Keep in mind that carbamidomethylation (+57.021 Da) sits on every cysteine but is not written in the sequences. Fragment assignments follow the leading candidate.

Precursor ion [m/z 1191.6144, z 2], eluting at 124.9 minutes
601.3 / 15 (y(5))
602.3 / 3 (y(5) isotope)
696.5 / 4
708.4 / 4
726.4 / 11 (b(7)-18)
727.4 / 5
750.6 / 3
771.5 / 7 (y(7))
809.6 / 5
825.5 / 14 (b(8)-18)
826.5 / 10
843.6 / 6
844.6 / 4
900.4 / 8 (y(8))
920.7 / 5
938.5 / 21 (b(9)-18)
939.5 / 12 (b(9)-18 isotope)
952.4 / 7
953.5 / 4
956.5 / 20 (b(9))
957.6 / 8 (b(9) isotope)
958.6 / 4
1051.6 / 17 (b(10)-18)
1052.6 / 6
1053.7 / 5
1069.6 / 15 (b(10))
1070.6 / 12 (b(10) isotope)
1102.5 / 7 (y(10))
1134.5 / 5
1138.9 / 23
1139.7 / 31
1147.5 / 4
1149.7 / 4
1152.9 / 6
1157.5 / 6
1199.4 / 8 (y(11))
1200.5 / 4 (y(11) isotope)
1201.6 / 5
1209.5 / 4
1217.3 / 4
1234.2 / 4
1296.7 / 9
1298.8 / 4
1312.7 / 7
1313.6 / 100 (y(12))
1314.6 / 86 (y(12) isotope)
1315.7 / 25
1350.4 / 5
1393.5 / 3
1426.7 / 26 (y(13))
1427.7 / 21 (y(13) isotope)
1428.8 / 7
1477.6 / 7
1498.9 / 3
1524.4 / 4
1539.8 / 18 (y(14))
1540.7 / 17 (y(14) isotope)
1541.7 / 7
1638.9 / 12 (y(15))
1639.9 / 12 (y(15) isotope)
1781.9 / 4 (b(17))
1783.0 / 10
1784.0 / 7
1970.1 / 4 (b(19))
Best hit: SDVLETVVLINPSDEAVSTEVR(+10.01)
Assignment confidence: 90%
Modified residues: a heavy SILAC label on R22
Formula: C95[13C]6H170N22[15N]4O39
Mass error: -2.5 ppm
Matched intensity: 65%
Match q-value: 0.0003
Protein: Microtubule-associated protein 1B (MAP1B, P46821)
Protein positions: 104-125
Measured neutral mass: 2381.214 Da
Stretches of unproven order: S1-V7, S13-D14, A16-V17, S18-T19, E20-R22

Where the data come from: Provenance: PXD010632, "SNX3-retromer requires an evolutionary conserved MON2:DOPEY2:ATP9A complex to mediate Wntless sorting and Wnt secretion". Taxonomy: Homo sapiens. Conditions of this sample: strain: RPE-1; material: cell lysate; extract: GFP nanotrap immunoprecipitation; silac channels: GFP (light), GFP-SNX3 (medium), GFP-SNX12 (heavy). Cleavage enzyme: trypsin. These are CID spectra acquired on LTQ Orbitrap Velos. Low-resolution MS/MS; allow 0.5 m/z on fragment masses.